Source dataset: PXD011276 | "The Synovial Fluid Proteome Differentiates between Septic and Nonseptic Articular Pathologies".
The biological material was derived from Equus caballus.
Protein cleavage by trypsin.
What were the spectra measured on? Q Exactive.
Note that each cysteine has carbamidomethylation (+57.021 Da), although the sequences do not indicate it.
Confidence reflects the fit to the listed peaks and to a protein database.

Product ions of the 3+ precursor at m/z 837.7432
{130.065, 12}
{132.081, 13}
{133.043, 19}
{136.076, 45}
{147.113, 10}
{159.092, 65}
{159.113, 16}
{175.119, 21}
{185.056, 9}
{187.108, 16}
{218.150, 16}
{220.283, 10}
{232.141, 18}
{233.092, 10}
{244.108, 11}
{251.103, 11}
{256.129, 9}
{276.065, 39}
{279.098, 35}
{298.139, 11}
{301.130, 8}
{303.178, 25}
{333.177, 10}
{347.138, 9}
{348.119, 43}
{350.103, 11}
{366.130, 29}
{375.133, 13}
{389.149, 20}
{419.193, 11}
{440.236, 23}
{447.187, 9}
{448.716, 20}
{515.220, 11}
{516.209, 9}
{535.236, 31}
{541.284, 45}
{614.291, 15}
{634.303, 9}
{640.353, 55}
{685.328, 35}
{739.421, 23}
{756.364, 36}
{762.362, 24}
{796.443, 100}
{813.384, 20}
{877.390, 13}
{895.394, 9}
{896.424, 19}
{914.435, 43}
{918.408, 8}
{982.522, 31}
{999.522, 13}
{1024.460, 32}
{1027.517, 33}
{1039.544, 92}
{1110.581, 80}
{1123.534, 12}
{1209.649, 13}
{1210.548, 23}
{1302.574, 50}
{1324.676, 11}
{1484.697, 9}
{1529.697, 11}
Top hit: QDRDVAAGTLCDVAGWGVVTHAGR (0.99)
Molecular formula: C105H167N35O35S; Theoretical neutral mass: 2510.2085 Da; Precursor mass error: -0.3 ppm; Share of listed intensity explained: 67%; Backbone bonds with an ion: 20 of 23; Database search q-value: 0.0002; Species: Equus caballus
Peak assignments:
| m/z | ion |
|---|---|
| 175.12 | y1 |
| 232.14 | y2 |
| 303.18 | y3 |
| 440.24 | y4 |
| 541.28 | y5 |
| 640.35 | y6 |
| 739.42 | y7 |
| 796.44 | y8 |
| 982.52 | y9 |
| 1039.54 | y10 |
| 1110.58 | y11 |
| 1209.65 | y12 |
| 1324.68 | y13 |
| 1484.70 | y14 |
| 515.22 | b4 |
| 614.29 | b5 |
| 685.33 | b6 |
| 756.36 | b7 |
| 813.38 | b8 |
| 914.44 | b9 |
| 1027.52 | b10 |
| 1302.57 | b12 |
| 1529.70 | b15 |
| 896.42 | b9-H2O |
| 448.72 | b9-H2O^2 |
| 999.52 | a10 |
| 244.11 | GW internal |
| 276.07 | CD internal |
| 301.13 | GWG internal |
| 375.13 | CDV internal |
| 389.15 | LCD internal |
| 133.04 | C(cam) immonium |
| 159.09 | W immonium |